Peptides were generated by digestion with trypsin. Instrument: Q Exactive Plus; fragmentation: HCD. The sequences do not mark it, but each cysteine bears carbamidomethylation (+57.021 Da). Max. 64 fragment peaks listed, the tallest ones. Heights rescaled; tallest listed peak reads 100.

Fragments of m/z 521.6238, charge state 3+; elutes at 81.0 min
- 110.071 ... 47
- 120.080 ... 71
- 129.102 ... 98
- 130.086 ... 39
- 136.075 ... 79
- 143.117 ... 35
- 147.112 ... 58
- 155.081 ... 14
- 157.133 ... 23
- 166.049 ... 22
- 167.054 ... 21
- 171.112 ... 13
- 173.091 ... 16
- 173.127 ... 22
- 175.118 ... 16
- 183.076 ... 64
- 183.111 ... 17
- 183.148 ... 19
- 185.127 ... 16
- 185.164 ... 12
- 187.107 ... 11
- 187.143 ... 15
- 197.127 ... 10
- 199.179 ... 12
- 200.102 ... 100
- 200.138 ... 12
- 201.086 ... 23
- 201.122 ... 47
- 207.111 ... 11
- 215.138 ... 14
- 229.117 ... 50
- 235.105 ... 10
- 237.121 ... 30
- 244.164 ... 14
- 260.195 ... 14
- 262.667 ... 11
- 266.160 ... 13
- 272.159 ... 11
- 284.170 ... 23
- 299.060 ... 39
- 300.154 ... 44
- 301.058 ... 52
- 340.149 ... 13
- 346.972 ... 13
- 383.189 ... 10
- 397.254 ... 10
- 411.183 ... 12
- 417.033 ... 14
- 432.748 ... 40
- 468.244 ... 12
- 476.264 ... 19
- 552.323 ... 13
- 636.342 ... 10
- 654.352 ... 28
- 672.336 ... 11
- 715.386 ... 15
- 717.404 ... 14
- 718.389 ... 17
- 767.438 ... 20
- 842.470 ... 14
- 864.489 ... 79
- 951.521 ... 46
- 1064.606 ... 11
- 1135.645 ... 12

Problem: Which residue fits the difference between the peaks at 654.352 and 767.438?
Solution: Gap of 113.086 observed, consistent with residue mass 113.084 for leucine or isoleucine (L/I).

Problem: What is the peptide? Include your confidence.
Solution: AQVEALSPLEQLHK
Probability correct: 99%

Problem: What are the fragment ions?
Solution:
mz,ion
147.112,y1
284.170,y2
397.254,y3
654.352,y5
767.438,y6
864.489,y7
432.748,y7(2+)
951.521,y8
476.264,y8(2+)
1064.606,y9
1135.645,y10
200.102,b2
129.102,y1-18
130.086,y1-17
266.160,y2-18
636.342,y5-18
183.076,b2-17
411.183,b4-17
272.159,internal ALS
300.154,internal VEA
468.244,internal PLEQ
718.389,internal PLEQLH
110.071,imm. H

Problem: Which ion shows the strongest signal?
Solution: m/z 200.102 is assigned as b2, that is, the first 2 residues (AQ), charge 1+.